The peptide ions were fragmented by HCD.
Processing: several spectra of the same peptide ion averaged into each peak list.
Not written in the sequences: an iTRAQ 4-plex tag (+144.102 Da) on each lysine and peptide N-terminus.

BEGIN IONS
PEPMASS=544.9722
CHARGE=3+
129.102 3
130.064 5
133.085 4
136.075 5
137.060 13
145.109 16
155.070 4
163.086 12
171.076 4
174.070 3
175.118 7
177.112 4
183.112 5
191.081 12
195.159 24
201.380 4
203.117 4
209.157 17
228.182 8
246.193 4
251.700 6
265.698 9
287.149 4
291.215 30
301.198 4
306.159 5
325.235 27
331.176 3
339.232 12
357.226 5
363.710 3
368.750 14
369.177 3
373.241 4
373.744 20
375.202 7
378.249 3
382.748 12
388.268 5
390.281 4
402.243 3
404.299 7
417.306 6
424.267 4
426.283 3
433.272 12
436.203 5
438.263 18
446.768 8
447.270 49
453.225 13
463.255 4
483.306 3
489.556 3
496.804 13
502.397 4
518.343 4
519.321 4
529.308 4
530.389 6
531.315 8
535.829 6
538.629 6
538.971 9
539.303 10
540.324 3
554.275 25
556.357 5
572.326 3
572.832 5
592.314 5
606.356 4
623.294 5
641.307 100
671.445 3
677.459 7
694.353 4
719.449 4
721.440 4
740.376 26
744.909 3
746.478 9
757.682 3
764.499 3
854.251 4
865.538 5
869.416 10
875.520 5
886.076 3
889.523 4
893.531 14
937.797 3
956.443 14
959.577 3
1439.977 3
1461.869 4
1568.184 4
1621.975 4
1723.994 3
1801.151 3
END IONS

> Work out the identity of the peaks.
175.118 y1 +R, 306.159 y2 +M, 453.225 y3 +F, 554.275 y4 +T, 641.307 y5 +S, 740.376 y6 +V, 869.416 y7 +E, 956.443 y8 +S, 417.306 b1 +K, 209.157 b1++, 530.389 b2 +L, 265.698 b2++, 677.459 b3 +F, 339.232 b3++, 382.748 b4++ +S, 893.531 b5 +E, 447.270 b5++, 496.804 b6++ +V, 540.324 b7++ +S, 436.203 y3-NH3, 623.294 y5-H2O, 746.478 b4-H2O, 373.744 b4-H2O++, 875.520 b5-H2O, 438.263 b5-H2O++, 531.315 b7-H2O++, 502.397 a2, 865.538 a5, 538.971 prec-H2O+++, 145.109 intact tag, 539.303 prec-H2O+++ M+1

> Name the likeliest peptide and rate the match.
1) KLFSEVSTFMR: 0.99

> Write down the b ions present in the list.
b1, b2, b3, b4, b5, b6 and b7.

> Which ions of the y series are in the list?
y1, y2, y3, y4, y5, y6, y7 and y8.

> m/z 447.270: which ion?
At m/z 447.270 the ion is b5++, which denotes the first 5 residues (KLFSE), charge 2+.